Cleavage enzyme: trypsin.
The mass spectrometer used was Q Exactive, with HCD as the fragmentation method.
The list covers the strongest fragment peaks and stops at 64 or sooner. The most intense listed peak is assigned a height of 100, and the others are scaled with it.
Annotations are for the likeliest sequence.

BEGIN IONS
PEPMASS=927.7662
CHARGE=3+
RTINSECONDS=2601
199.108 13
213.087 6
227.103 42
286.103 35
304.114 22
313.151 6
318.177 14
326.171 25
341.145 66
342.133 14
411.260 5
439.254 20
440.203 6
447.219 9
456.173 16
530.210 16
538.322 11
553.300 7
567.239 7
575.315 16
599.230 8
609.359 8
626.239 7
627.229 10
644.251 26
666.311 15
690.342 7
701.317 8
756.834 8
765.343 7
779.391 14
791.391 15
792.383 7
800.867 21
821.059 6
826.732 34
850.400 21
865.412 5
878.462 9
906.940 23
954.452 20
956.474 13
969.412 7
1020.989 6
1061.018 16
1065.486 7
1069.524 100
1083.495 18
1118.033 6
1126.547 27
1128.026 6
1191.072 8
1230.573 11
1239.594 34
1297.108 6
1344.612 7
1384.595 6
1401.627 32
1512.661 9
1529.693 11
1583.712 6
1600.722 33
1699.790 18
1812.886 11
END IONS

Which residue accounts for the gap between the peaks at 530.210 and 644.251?
With a residue mass of 114.043, asparagine (N) matches the gap of 114.041.

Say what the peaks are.
- 318.18: y(3)
- 447.22: y(4)
- 575.32: y(5)
- 690.34: y(6)
- 791.39: y(7)
- 954.45: y(8)
- 1083.50: y(9)
- 1230.57: y(10)
- 1344.61: y(11)
- 1401.63: y(12)
- 701.32: y(12)++
- 1529.69: y(13)
- 765.34: y(13)++
- 1600.72: y(14)
- 800.87: y(14)++
- 1699.79: y(15)
- 850.40: y(15)++
- 1812.89: y(16)
- 906.94: y(16)++
- 956.47: y(17)++
- 1020.99: y(18)++
- 1069.52: y(19)++
- 1126.55: y(20)++
- 1191.07: y(21)++
- 1239.59: y(22)++
- 826.73: y(22)+++
- 1297.11: y(23)++
- 304.11: b(3)
- 530.21: b(5)
- 644.25: b(6)
- 969.41: b(9)
- 1384.60: y(12)-NH3
- 1512.66: y(13)-NH3
- 756.83: y(13)-NH3++
- 1583.71: y(14)-NH3
- 1061.02: y(19)-NH3++
- 1118.03: y(20)-NH3++
- 286.10: b(3)-H2O
- 626.24: b(6)-H2O
- 627.23: b(6)-NH3
- 199.11: int PE-CO
- 213.09: int DP
- 227.10: int PE
- 326.17: int PEV
- 341.15: int PEN
- 439.25: int PEVI
- 456.17: int DPEN
- 538.32: int PEVIV
- 567.24: int PENPE
- 609.36: int PEVIVA
- 666.31: int PENPEV

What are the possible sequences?
TSDPENPEVIVAQGNFEYTDKEGNK - near certain